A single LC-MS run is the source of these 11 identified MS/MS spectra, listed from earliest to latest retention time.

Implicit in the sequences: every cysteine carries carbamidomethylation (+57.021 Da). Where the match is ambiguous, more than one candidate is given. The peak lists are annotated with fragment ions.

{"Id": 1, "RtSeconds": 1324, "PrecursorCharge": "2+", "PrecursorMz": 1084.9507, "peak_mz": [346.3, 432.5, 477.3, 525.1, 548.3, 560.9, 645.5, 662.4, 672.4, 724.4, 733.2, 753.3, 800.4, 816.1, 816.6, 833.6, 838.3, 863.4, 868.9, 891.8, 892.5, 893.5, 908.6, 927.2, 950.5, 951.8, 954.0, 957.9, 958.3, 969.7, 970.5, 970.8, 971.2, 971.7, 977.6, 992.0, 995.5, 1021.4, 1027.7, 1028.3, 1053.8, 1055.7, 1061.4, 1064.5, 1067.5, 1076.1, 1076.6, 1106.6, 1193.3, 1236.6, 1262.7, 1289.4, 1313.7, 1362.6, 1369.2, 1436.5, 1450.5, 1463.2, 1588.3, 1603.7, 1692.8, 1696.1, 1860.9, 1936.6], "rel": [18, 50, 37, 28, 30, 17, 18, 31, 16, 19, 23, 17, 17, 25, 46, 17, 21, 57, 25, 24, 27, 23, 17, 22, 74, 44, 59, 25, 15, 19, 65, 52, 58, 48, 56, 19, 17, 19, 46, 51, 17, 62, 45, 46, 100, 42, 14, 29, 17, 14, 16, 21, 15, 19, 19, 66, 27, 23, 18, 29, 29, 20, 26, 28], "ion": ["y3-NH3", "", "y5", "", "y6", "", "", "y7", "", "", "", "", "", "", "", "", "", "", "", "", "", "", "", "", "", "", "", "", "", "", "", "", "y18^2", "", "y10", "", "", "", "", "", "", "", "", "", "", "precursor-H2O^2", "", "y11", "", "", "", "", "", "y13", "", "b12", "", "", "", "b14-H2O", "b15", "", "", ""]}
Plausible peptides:
1) EVTDCDSQKEDEANAGGESK: 0.90
Theoretical neutral mass: 2167.8812 Da | Mass error: +2.6 ppm | Cleavages seen: 8 of 19

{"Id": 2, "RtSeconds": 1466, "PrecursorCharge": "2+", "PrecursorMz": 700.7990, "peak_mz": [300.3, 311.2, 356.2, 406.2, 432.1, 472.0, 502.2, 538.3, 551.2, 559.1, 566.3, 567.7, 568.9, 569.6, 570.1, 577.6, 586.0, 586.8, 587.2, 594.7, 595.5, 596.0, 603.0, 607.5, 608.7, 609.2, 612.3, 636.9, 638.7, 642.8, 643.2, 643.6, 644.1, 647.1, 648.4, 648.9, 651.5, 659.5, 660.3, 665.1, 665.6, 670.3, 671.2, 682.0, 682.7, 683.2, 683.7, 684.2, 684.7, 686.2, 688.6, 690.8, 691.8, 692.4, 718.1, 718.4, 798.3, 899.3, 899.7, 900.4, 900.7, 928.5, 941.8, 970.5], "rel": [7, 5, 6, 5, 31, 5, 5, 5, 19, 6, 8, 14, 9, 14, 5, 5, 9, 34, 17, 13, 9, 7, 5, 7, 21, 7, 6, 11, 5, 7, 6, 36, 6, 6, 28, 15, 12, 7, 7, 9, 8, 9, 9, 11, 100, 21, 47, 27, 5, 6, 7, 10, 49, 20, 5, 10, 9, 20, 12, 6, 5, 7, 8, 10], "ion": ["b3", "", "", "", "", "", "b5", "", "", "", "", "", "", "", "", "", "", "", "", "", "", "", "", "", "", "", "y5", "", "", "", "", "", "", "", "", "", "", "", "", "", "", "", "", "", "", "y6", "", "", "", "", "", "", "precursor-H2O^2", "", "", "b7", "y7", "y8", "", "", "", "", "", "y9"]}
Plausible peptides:
1) SPDMATDAANHDR: 0.99
Theoretical neutral mass: 1399.5786 Da | Mass error: +3.4 ppm | Cleavages seen: 6 of 12

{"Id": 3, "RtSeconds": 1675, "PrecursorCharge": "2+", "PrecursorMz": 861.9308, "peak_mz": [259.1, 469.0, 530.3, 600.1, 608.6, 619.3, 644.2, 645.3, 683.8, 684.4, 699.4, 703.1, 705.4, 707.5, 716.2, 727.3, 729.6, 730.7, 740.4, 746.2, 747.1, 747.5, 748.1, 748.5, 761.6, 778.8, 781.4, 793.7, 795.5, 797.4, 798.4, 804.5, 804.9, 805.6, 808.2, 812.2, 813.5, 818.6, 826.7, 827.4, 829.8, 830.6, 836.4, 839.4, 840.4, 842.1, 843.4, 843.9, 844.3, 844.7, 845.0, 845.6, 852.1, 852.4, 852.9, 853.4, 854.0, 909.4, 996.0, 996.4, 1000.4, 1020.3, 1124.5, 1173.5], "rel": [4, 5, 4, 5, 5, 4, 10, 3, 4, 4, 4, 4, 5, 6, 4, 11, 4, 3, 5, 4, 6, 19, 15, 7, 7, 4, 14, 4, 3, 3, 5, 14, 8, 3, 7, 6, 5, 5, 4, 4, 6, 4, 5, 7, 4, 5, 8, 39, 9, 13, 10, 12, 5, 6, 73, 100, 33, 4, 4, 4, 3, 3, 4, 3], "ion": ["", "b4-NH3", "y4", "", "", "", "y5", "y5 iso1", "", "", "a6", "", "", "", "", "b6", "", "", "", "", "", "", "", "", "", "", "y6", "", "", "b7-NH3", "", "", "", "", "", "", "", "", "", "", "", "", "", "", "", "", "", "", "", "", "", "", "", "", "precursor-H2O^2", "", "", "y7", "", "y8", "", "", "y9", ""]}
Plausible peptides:
1) QVEELQSQHNQNLR: 0.99
Theoretical neutral mass: 1721.8445 Da | Mass error: +1.5 ppm | Cleavages seen: 6 of 13

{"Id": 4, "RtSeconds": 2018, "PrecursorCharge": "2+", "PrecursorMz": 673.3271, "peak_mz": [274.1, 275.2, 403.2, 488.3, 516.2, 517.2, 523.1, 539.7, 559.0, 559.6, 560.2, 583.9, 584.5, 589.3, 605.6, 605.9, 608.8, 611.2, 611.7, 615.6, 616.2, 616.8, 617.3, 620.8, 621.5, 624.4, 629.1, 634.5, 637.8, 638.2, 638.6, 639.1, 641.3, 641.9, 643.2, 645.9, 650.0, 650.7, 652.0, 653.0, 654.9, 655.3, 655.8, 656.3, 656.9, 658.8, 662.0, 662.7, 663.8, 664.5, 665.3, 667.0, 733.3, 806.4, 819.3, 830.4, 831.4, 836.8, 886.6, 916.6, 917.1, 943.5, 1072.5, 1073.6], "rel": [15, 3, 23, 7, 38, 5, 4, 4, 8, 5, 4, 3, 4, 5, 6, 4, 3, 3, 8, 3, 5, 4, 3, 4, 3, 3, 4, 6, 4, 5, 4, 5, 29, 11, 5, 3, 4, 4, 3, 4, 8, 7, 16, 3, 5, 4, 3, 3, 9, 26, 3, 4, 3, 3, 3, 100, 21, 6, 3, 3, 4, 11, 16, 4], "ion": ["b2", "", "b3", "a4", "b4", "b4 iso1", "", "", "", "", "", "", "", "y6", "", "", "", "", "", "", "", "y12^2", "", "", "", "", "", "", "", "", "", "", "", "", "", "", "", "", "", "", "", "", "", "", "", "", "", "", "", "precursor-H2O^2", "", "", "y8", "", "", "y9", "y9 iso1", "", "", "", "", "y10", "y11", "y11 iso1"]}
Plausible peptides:
1) LCELPGSGSNSPK: 0.99
Theoretical neutral mass: 1344.6344 Da | Mass error: +3.9 ppm | Cleavages seen: 6 of 12

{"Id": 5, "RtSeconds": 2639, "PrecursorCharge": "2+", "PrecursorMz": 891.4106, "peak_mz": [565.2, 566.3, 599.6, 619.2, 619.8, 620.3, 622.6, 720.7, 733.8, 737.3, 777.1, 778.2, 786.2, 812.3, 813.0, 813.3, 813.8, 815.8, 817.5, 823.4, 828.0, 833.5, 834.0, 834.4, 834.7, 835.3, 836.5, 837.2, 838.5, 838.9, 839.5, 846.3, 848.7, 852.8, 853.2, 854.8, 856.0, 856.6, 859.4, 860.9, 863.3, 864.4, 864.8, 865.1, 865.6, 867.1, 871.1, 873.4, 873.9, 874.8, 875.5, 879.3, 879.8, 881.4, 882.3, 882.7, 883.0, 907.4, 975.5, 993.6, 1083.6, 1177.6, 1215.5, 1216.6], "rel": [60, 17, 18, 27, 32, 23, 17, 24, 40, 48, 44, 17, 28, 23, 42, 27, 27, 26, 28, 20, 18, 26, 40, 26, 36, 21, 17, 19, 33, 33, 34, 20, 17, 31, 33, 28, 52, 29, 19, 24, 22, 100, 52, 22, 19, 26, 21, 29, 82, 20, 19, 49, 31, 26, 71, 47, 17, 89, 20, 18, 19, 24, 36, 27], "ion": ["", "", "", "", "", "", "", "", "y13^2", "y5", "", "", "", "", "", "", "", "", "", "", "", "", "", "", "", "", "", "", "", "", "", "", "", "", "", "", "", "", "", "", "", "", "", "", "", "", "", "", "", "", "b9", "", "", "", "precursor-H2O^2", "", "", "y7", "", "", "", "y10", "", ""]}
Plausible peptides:
1) ISDSSDGNVAVDFYHR: 0.90
Theoretical neutral mass: 1780.8016 Da | Mass error: +2.8 ppm | Cleavages seen: 4 of 15

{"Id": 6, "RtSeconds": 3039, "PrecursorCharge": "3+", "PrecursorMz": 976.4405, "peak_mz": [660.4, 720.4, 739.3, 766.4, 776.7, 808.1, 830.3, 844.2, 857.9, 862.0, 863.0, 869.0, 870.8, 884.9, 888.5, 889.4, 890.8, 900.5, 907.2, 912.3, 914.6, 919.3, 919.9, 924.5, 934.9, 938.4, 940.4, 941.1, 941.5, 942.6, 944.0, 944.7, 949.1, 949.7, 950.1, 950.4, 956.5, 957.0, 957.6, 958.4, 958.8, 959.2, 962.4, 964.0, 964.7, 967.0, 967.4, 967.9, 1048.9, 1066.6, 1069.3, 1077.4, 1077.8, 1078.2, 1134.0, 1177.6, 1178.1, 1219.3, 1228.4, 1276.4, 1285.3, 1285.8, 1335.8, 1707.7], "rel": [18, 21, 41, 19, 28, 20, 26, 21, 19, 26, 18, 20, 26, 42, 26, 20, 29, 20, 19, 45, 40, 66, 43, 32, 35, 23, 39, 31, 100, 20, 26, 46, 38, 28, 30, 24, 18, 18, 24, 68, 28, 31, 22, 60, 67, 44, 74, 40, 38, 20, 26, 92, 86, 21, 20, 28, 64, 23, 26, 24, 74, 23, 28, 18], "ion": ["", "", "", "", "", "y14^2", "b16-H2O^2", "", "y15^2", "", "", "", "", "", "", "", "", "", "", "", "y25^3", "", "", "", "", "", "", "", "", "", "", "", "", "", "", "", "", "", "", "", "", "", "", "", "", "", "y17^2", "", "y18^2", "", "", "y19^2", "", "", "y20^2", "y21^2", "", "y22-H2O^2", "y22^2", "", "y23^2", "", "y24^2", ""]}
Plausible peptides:
1) DAATNTSLGYGYVNYSNTDDAEKAMQK: 0.90
Theoretical neutral mass: 2926.2927 Da | Mass error: +2.4 ppm | Cleavages seen: 11 of 26

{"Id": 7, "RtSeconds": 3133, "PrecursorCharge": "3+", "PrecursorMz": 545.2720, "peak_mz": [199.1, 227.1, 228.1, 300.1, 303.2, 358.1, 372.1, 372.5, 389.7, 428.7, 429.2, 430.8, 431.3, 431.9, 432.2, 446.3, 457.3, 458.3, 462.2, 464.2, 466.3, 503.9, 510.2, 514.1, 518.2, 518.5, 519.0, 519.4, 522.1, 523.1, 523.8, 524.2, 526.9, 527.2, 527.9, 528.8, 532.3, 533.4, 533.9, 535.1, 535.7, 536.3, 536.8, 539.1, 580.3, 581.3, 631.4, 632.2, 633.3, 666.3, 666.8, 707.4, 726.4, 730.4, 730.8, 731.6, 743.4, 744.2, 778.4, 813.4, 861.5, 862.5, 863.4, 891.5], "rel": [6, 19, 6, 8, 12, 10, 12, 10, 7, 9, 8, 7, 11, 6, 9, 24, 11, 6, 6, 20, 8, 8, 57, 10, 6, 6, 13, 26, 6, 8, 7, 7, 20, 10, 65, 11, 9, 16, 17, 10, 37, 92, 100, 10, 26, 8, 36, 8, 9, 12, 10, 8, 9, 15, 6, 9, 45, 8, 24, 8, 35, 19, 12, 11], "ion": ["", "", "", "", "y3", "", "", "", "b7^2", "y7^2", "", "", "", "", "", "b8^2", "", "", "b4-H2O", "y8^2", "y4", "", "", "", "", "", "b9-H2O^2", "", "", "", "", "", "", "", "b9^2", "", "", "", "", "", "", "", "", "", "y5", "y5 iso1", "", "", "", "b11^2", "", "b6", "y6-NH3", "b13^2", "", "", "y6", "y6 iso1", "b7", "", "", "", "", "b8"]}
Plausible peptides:
1) YSTQLNALYNYGAR: 0.90
Theoretical neutral mass: 1632.7896 Da | Mass error: +2.8 ppm | Cleavages seen: 7 of 13

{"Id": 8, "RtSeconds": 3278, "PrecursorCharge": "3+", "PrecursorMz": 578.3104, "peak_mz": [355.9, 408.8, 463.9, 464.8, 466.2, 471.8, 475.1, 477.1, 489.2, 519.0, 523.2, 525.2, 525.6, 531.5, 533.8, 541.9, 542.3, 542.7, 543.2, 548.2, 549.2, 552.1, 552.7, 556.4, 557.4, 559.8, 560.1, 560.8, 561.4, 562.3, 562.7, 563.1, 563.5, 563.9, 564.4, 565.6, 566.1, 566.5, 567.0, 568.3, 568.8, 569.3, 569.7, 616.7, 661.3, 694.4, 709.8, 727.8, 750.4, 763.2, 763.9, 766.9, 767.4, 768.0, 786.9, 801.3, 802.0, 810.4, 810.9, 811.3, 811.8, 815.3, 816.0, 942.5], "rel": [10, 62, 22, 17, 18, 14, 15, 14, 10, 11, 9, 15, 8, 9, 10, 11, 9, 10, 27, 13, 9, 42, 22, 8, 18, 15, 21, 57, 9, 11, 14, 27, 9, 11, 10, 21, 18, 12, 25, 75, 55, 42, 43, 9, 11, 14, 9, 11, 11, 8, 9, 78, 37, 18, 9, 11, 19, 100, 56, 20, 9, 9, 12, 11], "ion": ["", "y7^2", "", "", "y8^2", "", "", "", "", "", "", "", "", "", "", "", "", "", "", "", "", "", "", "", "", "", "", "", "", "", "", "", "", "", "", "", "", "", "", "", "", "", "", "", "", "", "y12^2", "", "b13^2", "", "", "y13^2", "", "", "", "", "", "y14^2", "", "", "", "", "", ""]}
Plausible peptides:
1) ISNNFLLDPKDLESK: 0.98
Theoretical neutral mass: 1731.9043 Da | Mass error: +2.9 ppm | Cleavages seen: 6 of 14

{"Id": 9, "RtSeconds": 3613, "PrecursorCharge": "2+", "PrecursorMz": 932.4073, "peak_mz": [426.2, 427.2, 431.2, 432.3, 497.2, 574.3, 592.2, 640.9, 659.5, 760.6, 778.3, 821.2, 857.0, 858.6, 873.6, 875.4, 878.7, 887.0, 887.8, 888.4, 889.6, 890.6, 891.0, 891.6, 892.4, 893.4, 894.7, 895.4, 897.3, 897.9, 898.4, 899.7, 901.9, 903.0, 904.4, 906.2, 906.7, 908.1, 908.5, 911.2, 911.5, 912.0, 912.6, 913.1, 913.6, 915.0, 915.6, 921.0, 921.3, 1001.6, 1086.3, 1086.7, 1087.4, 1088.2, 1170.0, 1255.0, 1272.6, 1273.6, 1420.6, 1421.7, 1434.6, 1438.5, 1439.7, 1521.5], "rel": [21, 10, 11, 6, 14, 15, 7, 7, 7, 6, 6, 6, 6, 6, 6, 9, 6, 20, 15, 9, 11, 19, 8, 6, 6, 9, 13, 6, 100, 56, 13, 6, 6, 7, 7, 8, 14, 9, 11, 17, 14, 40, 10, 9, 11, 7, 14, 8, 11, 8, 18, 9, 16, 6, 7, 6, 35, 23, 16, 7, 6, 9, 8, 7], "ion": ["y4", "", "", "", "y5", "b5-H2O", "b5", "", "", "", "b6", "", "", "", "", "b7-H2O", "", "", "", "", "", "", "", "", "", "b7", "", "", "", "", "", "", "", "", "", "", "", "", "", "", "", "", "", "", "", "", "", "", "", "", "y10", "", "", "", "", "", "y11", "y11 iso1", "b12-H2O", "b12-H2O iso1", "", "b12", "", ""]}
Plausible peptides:
1) TLETFWDDEDDAPGPR: 0.90
Theoretical neutral mass: 1862.7959 Da | Mass error: +2.2 ppm | Cleavages seen: 5 of 15

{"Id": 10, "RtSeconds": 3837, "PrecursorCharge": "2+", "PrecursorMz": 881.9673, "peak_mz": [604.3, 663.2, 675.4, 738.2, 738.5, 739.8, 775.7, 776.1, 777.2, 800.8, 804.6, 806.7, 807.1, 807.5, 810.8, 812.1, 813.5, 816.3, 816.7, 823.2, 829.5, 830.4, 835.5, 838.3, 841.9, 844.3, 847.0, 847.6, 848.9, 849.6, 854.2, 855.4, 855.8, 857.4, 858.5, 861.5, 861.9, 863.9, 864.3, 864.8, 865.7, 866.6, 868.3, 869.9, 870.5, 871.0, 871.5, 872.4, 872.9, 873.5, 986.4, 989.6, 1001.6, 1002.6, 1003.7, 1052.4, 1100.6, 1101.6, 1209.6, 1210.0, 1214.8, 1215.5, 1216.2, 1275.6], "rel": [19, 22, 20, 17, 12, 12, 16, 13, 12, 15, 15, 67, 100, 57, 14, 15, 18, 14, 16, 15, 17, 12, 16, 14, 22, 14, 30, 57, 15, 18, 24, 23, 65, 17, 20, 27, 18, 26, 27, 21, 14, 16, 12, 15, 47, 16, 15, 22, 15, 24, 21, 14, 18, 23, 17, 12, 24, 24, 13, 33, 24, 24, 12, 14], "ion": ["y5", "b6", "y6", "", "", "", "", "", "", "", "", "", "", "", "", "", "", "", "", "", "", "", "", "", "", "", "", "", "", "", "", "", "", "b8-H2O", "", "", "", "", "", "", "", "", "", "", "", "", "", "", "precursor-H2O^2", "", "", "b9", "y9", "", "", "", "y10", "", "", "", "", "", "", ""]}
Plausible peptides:
1) SSDPYIVLNVADQTLK: 0.90
Theoretical neutral mass: 1761.9149 Da | Mass error: +2.9 ppm | Cleavages seen: 5 of 15 | From protein: Protein C2-DOMAIN ABA-RELATED 10 (CAR10, Q9ZVF1) | Protein positions: 26-41

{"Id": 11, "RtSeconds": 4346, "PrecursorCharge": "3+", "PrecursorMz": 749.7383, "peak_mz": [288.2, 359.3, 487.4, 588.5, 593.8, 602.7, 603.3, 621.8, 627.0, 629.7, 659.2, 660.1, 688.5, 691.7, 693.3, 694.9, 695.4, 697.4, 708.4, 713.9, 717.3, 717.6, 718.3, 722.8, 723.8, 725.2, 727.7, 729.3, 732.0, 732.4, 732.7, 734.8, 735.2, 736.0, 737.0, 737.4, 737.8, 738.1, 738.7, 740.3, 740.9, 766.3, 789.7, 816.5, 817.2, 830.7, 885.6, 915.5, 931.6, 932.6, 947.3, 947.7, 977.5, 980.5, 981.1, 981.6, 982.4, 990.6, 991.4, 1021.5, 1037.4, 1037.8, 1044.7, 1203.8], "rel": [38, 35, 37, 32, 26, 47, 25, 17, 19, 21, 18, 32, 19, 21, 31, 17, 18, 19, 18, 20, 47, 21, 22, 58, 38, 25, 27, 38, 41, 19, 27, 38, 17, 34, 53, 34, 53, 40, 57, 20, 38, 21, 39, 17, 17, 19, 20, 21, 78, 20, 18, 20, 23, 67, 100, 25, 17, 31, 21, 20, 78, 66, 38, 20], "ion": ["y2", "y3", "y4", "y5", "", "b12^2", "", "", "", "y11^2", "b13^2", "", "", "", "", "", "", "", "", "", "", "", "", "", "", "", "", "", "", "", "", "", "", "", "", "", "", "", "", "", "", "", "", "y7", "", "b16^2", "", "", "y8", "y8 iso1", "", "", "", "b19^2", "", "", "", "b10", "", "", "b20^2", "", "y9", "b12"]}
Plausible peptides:
1) YLAASSANLVNVLDVETQAIR: 0.99
Theoretical neutral mass: 2246.1907 Da | Mass error: +1.1 ppm | Cleavages seen: 9 of 20

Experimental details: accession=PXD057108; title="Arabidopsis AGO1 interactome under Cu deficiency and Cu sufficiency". The biological source of the sample is Arabidopsis thaliana. Sample details: strain: Col-0; material: seedlings; time: 12 days growth; extract: Strep-Tactin affinity purification of TST-AGO1 complexes. Digestion: trypsin. Which instrument and fragmentation? Orbitrap Fusion and CID. Fragments were measured at unit resolution, so match them within 0.5 m/z.